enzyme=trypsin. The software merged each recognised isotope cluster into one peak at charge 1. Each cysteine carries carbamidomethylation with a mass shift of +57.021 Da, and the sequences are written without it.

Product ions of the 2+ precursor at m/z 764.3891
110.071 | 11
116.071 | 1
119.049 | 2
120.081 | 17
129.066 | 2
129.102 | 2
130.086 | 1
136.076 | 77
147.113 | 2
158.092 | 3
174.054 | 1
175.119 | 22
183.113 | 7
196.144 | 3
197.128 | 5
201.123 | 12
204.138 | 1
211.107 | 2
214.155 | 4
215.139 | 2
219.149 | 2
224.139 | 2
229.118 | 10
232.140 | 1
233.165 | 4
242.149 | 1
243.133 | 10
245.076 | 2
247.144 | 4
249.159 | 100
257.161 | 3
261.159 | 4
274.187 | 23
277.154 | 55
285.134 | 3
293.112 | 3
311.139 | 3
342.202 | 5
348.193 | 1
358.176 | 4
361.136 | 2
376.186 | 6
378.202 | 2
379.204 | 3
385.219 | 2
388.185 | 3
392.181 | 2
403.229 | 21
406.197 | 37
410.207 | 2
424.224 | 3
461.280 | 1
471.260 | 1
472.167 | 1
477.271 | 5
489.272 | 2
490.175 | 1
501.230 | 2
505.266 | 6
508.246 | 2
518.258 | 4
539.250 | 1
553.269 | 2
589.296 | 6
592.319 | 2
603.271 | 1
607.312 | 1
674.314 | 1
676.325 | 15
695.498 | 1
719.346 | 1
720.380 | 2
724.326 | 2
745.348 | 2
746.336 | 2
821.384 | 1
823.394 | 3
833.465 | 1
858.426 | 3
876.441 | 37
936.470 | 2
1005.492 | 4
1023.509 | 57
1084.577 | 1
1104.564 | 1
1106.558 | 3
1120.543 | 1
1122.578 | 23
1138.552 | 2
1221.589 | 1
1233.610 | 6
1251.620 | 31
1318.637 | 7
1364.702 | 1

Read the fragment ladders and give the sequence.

The precursor ion at m/z 764.3891 carries charge 2+, so its neutral mass is 1526.764 Da.

From the C-terminus, the y series, with water plus one proton (19.018) as its origin:
y1 175.119: +156.101 = R
y2 274.187: +99.068 = V
y3 403.229: +129.042 = E
y4 518.258: +115.029 = D
y5 589.296: +71.038 = A
y6 676.325: +87.029 = S
y8 876.441: +200.116 = a gap that could be L/I + S, or T + V
y9 1023.509: +147.068 = F
y10 1122.578: +99.069 = V
y11 1251.620: +129.042 = E
y12 1364.702: +113.082 = L/I
Beyond the last y ion, up to the whole peptide (MH+): 163.07 = Y

The b series is read from the N-terminus and starts from a proton (1.007):
b2 277.154: +276.147 = a gap that could be L/I + Y
b3 406.197: +129.043 = E
b4 505.266: +99.069 = V

From these steps alone: YLEVF<200.116>SADEVR. Leu and Ile weigh the same, so both are written L.

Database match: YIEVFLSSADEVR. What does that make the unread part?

Gap 200.116 -> LS (200.116)
Whole peptide: calculated 1526.762 Da, measured 1526.764.

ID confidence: 0.99
Explained peaks:
- Imm-F, 120.081
- Imm-Y, 136.076
- y1-17, 158.092
- y1, 175.119
- LS-18 internal, 183.113
- LS internal, 201.123
- EV-18 internal, 211.107
- IE-28 internal, 215.139
- VF-28 internal, 219.149
- EV internal, 229.118
- FL-28 internal, 233.165
- IE internal, 243.133
- DE internal, 245.076
- VF internal, 247.144
- a2, 249.159
- y2-17, 257.161
- FL internal, 261.159
- y2, 274.187
- b2, 277.154
- IEV internal, 342.202
- FLS internal, 348.193
- EVF-18 internal, 358.176
- SSAD internal, 361.136
- EVF internal, 376.186
- a3, 378.202
- y3-18, 385.219
- b3-18, 388.185
- y3, 403.229
- b3, 406.197
- a4, 477.271
- IEVF internal, 489.272
- y4-17, 501.230
- b4, 505.266
- y4, 518.258
- y5, 589.296
- y6, 676.325
- y7-18, 745.348
- y7-17, 746.336
- y8-18, 858.426
- y8, 876.441
- y9-18, 1005.492
- y9, 1023.509
- y10-18, 1104.564
- y10, 1122.578
- y11-18, 1233.610
- y11, 1251.620
- y12, 1364.702